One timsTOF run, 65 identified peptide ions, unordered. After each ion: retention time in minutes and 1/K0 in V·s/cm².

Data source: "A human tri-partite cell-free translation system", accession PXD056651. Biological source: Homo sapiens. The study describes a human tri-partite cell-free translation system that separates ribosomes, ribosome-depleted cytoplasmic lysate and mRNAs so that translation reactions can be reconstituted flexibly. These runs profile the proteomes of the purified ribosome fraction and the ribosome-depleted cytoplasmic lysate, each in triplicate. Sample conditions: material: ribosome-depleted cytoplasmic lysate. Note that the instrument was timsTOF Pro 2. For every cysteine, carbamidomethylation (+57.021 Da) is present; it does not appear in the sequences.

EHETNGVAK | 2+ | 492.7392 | 7.0 min | 0.811
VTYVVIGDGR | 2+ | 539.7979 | 51.9 min | 0.874
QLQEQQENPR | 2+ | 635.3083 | 12.3 min | 0.917
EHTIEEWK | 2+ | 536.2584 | 25.5 min | 0.829
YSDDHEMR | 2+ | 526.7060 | 9.6 min | 0.834
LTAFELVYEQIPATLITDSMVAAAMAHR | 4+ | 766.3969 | 105.6 min | 0.992
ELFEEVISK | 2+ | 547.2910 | 67.8 min | 0.863
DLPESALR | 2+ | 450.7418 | 43.5 min | 0.777
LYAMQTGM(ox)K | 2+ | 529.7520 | 27.2 min | 0.839
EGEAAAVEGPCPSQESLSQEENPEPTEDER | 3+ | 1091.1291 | 53.1 min | 1.042
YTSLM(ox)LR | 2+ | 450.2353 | 39.1 min | 0.815
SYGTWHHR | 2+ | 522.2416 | 10.0 min | 0.839
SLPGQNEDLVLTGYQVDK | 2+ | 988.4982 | 74.7 min | 1.142
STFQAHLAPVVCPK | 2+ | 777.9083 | 54.6 min | 1.062
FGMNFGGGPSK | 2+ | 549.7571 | 53.1 min | 0.832
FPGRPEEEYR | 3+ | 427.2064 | 27.0 min | 0.721
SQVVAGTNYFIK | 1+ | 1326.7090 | 61.1 min | 1.551
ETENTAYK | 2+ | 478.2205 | 9.5 min | 0.798
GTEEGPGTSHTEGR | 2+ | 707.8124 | 9.1 min | 0.940
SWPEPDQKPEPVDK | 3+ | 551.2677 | 38.5 min | 0.764
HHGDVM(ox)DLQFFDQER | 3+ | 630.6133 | 56.0 min | 0.836
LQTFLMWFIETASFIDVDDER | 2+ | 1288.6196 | 106.6 min | 1.323
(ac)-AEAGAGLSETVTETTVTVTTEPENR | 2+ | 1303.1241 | 88.6 min | 1.431
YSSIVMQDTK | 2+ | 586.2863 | 36.3 min | 0.900
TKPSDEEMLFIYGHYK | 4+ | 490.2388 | 64.3 min | 0.781
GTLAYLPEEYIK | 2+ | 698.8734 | 79.9 min | 1.010
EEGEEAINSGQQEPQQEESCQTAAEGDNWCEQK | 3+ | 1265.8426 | 46.6 min | 1.072
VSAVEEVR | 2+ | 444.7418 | 22.1 min | 0.769
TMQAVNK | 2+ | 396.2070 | 10.1 min | 0.719
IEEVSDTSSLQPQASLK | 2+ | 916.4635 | 55.2 min | 1.080
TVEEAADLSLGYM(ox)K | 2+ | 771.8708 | 59.4 min | 1.060
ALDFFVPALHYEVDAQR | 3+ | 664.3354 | 95.9 min | 0.858
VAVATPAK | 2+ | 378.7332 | 18.5 min | 0.715
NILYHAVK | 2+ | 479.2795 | 23.8 min | 0.838
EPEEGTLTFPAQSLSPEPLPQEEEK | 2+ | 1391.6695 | 86.4 min | 1.334
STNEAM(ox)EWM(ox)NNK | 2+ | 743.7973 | 22.0 min | 0.966
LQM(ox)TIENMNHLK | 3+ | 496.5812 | 38.2 min | 0.784
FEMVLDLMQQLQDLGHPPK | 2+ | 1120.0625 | 104.8 min | 1.351
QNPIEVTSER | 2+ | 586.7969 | 32.2 min | 0.886
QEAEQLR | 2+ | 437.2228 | 12.0 min | 0.786
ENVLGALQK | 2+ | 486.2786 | 50.7 min | 0.814
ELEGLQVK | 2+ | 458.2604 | 41.6 min | 0.794
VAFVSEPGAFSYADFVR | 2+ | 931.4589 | 96.6 min | 1.132
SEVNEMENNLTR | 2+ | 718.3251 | 42.6 min | 0.960
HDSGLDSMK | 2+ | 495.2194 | 14.0 min | 0.838
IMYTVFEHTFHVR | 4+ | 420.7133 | 69.4 min | 0.736
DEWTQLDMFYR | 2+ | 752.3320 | 94.5 min | 0.996
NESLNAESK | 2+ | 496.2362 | 11.2 min | 0.810
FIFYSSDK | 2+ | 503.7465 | 57.1 min | 0.835
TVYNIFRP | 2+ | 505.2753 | 66.6 min | 0.814
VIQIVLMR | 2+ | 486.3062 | 75.6 min | 0.845
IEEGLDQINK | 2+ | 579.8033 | 38.4 min | 0.882
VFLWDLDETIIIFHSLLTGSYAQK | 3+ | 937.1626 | 106.2 min | 1.008
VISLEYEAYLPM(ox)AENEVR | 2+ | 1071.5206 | 89.5 min | 1.199
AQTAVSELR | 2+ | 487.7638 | 25.4 min | 0.806
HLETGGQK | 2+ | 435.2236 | 5.0 min | 0.750
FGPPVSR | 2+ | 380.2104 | 31.8 min | 0.723
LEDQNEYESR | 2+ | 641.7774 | 17.3 min | 0.903
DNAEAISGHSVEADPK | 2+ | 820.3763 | 27.1 min | 1.068
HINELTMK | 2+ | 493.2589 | 22.5 min | 0.837
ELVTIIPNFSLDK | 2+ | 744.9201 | 101.5 min | 1.023
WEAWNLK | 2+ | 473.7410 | 62.7 min | 0.798
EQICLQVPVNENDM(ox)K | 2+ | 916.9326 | 63.8 min | 1.090
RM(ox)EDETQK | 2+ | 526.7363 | 0.3 min | 0.824
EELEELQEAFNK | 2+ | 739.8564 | 71.2 min | 0.996